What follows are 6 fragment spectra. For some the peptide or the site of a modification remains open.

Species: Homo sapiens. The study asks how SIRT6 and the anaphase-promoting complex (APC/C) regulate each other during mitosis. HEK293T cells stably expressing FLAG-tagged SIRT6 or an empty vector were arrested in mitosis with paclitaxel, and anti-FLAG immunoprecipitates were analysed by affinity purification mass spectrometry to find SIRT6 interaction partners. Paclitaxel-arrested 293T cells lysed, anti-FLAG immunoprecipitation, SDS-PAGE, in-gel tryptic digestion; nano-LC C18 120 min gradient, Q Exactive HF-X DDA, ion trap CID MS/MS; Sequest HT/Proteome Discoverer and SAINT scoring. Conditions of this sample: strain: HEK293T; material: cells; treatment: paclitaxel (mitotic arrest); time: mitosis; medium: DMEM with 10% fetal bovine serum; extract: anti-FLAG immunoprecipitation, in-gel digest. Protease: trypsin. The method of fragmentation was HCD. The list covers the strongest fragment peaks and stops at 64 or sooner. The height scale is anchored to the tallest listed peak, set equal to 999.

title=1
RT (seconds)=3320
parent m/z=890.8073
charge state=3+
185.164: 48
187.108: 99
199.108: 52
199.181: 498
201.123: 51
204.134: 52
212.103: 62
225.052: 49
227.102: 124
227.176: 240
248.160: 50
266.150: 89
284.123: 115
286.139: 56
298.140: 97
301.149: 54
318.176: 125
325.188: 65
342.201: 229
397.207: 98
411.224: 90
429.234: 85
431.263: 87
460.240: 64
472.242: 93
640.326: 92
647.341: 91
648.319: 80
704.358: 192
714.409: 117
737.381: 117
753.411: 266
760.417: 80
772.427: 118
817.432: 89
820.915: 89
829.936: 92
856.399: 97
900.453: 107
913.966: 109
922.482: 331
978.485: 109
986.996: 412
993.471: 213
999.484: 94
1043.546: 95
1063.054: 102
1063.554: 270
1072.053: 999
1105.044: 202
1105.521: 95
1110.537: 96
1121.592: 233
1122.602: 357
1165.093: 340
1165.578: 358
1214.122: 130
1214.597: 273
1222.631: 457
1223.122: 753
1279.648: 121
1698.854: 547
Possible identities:
  ILDSVGIEADDDRLNKVISE[Carbamidomethyl]LNGK (confidence 35%)
  ILDSVGIEADDDRLNK[Carbamidomethyl]VISELNGK (confidence 20%)
  ILDSVGIEADDD[Carbamidomethyl]RLNKVISELNGK (confidence 5%)
  ILDSVGIEADD[Carbamidomethyl]DRLNKVISELNGK (confidence 5%)
The site of the modification is ambiguous.
Peak labels (first sequence): 1072.053 [y19++], 199.181 [a2], 1222.631 [y22++], 986.996 [y17++], 1165.093 [y21++], 922.482 [y16++], 1063.554 [y19-NH3++], 227.176 [b2], 1121.592 [y20++], 342.201 [b3], 704.358 [y6], 1214.122 [y22-NH3++], 318.176 [y3], 714.409 [y12++], 913.966 [y16-NH3++], 978.485 [y17-NH3++], 1063.054 [y19-H2O++], 187.108 [y2-NH3], 1110.537 [b11-H2O], 1043.546 [y18++], 411.224 [b4-H2O], 817.432 [y7], 431.263 [y4], 429.234 [b4], 301.149 [y3-NH3], 204.134 [y2], 201.123 [internal-IS]

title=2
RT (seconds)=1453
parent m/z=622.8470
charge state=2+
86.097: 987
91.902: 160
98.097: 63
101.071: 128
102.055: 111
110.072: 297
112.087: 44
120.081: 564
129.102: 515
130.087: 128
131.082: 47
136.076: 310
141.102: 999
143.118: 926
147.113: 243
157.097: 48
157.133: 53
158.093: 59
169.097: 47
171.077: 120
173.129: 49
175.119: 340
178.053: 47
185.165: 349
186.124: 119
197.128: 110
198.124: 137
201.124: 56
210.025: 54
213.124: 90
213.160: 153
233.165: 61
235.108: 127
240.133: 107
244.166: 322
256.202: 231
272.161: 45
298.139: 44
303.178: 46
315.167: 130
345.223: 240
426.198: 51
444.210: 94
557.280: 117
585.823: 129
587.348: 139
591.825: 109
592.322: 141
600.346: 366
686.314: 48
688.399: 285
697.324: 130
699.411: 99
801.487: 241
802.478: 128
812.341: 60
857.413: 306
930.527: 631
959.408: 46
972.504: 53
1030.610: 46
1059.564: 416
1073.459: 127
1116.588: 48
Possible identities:
  [Carbamidomethyl]-KEELTLEGIR (confidence 40%)
  K[Carbamidomethyl]EELTLEGIR (confidence 30%)
The site of the modification is ambiguous.
Peak labels (first sequence): 86.097 [imm(L/I)], 930.527 [y8], 1059.564 [y9], 175.119 [y1], 688.399 [y6], 801.487 [y7], 345.223 [y3], 587.348 [y5], 315.167 [b2], 186.124 [b1], 102.055 [imm(E)], 444.210 [b3], 158.093 [y1-NH3], 426.198 [b3-H2O], 112.087 [imm(R-NH3)], 298.139 [b2-NH3]

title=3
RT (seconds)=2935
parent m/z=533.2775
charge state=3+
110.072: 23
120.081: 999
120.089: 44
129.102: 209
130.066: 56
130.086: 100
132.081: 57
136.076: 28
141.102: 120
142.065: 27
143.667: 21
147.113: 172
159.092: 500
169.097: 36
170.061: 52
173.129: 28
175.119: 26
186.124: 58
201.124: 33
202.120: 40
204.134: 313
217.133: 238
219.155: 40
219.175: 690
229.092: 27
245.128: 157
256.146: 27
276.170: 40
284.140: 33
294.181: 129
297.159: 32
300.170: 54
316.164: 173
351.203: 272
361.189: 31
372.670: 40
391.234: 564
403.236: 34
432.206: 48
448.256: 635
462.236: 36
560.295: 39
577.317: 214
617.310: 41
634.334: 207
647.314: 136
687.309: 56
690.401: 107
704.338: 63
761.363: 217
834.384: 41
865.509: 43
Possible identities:
  [Carbamidomethyl]-FKEANNFLWPFK (confidence 60%)
  FK[Carbamidomethyl]EANNFLWPFK (confidence 10%)
  FKE[Carbamidomethyl]ANNFLWPFK (confidence 5%)
The site of the modification is ambiguous.
Peak labels (first sequence): 120.081 [imm(F)], 391.234 [y3], 159.092 [imm(W)], 217.133 [internal-PF-CO], 761.363 [b6], 577.317 [y4], 129.102 [y1-H2O], 316.164 [b2-NH3], 147.113 [y1], 245.128 [internal-PF], 647.314 [b5], 294.181 [y2], 690.401 [y5], 130.086 [y1-NH3], 300.170 [internal-LW], 372.670 [b6-NH3++], 276.170 [y2-H2O], 560.295 [y4-NH3], 462.236 [b3], 284.140 [internal-WP], 229.092 [internal-NN], 256.146 [internal-WP-CO]

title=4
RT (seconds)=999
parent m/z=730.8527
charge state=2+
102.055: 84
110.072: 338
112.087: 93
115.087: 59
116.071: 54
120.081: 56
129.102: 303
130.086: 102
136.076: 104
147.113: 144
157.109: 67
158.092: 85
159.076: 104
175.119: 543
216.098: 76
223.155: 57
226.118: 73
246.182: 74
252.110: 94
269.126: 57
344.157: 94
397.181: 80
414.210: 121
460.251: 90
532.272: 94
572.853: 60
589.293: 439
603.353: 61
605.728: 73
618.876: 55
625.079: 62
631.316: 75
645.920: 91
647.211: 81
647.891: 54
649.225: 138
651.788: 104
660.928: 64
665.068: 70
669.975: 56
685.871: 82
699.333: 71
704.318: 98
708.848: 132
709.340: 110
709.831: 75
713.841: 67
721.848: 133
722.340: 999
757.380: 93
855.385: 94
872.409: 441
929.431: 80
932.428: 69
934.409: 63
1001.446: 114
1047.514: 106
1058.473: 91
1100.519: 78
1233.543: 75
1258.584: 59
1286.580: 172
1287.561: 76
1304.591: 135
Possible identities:
  RAGELTEDEVE[Carbamidomethyl]R (confidence 75%)
Peak labels: 722.340 [parent-NH3++], 175.119 [y1], 872.409 [b8], 589.293 [y4], 1286.580 [b11], 1304.591 [y11], 721.848 [parent-H2O++], 414.210 [b4], 1001.446 [b9], 704.318 [y5], 344.157 [y2-NH3], 855.385 [b8-NH3], 112.087 [imm(R-NH3)], 757.380 [b7], 460.251 [y3], 158.092 [y1-NH3], 102.055 [imm(E)], 397.181 [b4-NH3], 1100.519 [b10], 1287.561 [y11-NH3], 1233.543 [y10], 157.109 [y1-H2O], 934.409 [y7], 1258.584 [a11]

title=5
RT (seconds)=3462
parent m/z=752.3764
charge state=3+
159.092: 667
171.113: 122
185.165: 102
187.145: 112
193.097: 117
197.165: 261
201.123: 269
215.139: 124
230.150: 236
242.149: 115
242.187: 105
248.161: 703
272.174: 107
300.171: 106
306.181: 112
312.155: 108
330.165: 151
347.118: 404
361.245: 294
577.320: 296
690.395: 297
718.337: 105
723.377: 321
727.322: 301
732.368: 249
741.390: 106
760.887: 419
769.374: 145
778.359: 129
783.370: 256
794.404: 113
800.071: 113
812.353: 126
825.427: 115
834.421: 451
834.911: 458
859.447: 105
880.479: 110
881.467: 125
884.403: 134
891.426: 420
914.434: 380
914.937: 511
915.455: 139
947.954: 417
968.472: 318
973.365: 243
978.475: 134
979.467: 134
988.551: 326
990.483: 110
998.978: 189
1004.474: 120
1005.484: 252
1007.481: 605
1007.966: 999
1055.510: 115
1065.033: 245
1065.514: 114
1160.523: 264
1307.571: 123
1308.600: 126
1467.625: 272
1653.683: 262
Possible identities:
  KIWC[Carbamidomethyl]FGPDGTGPNILTDITK plus a sodium ion in place of a proton (+21.982 Da), site not determined (confidence 40%)
Peak labels: 248.161 [y2], 159.092 [imm(W)], 1007.481 [y18++], 914.937 [y17++ isotope], 834.421 [y16++], 760.887 [y15++], 947.954 [b17++], 347.118 [internal-WC[Carbamidomethyl]], 914.434 [y17++], 723.377 [y14-H2O++], 690.395 [y6], 577.320 [y5], 361.245 [y3], 783.370 [b14++], 732.368 [y14++], 230.150 [y2-H2O], 998.978 [y18-NH3++], 330.165 [internal-LTD], 215.139 [internal-LT], 1004.474 [b18++], 1055.510 [y19-NH3++], 825.427 [y16-H2O++], 187.145 [internal-LT-CO], 312.155 [internal-LTD-H2O], 272.174 [internal-IW-CO], 300.171 [internal-IW], 718.337 [b5-NH3], 242.187 [b2]

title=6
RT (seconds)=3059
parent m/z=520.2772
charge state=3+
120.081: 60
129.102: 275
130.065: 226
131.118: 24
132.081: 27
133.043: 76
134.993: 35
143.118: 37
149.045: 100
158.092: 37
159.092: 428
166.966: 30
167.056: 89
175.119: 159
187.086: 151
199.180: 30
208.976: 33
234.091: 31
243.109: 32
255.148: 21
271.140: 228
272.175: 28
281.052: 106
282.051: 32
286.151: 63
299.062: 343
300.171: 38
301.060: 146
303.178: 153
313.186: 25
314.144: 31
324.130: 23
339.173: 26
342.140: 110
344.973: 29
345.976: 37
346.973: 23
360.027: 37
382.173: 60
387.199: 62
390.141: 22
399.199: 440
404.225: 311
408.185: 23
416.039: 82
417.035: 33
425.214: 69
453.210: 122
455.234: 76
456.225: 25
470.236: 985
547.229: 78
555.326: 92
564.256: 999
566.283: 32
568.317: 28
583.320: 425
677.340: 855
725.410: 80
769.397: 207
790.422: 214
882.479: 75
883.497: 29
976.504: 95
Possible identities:
  [Carbamidomethyl]-VNQAIWLLC[Carbamidomethyl]TGAR (confidence 75%)
Peak labels: 564.256 [y5], 470.236 [b4], 677.340 [y6], 399.199 [b3], 159.092 [imm(W)], 583.320 [b5], 404.225 [y4], 129.102 [a1], 271.140 [b2], 790.422 [y7], 769.397 [b6], 175.119 [y1], 303.178 [y3], 453.210 [b4-NH3], 976.504 [y8], 555.326 [a5], 547.229 [y5-NH3], 133.043 [imm(C(cam))], 882.479 [b7], 286.151 [y3-NH3], 387.199 [y4-NH3], 382.173 [b3-NH3], 300.171 [internal-IW], 158.092 [y1-NH3], 243.109 [internal-NQ], 314.144 [internal-NQA], 272.175 [internal-IW-CO], 339.173 [y6++], 313.186 [internal-QAI], 390.141 [internal-C[Carbamidomethyl]TGA]